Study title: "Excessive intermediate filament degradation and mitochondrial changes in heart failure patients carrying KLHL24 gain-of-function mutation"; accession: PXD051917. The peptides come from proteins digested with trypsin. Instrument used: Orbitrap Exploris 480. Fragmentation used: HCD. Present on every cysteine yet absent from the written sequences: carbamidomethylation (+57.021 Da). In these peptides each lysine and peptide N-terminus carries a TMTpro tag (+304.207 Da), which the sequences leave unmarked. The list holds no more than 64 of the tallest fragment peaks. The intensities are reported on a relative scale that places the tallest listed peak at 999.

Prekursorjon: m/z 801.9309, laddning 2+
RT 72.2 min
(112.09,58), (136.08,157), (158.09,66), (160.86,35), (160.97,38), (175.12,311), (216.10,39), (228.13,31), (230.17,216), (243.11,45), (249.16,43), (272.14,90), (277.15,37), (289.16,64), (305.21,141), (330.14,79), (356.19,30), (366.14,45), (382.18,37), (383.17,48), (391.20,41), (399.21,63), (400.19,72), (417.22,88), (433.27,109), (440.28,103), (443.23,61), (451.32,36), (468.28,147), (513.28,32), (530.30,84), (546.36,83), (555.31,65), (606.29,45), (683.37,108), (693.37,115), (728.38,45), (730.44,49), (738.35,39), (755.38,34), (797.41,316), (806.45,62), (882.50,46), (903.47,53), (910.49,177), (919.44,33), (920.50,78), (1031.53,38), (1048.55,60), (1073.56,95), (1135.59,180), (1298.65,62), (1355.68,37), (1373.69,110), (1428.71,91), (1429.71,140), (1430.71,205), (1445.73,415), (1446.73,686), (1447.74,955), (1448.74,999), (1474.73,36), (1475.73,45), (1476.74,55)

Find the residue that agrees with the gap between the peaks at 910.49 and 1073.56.
The observed gap, 163.07, agrees with the residue mass of tyrosine (Y), 163.06.

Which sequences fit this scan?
{"YSQNIYIQNR": "99%"}

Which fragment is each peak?
175.12 -> y1; 289.16 -> y2; 417.22 -> y3; 530.30 -> y4; 693.37 -> y5; 806.45 -> y6; 920.50 -> y7; 1048.55 -> y8; 1135.59 -> y9; 468.28 -> b1; 555.31 -> b2; 683.37 -> b3; 797.41 -> b4; 910.49 -> b5; 1073.56 -> b6; 158.09 -> y1-NH3; 272.14 -> y2-NH3; 399.21 -> y3-H2O; 400.19 -> y3-NH3; 513.28 -> y4-NH3; 903.47 -> y7-NH3; 1031.53 -> y8-NH3; 440.28 -> a1; 882.50 -> a5; 330.14 -> internal SQN; 356.19 -> internal QNI; 391.20 -> internal NIY; 443.23 -> internal SQNI; 112.09 -> immonium R-NH3; 136.08 -> immonium Y; 305.21 -> intact tag

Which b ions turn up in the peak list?
b1, b2, b3, b4, b5 and b6.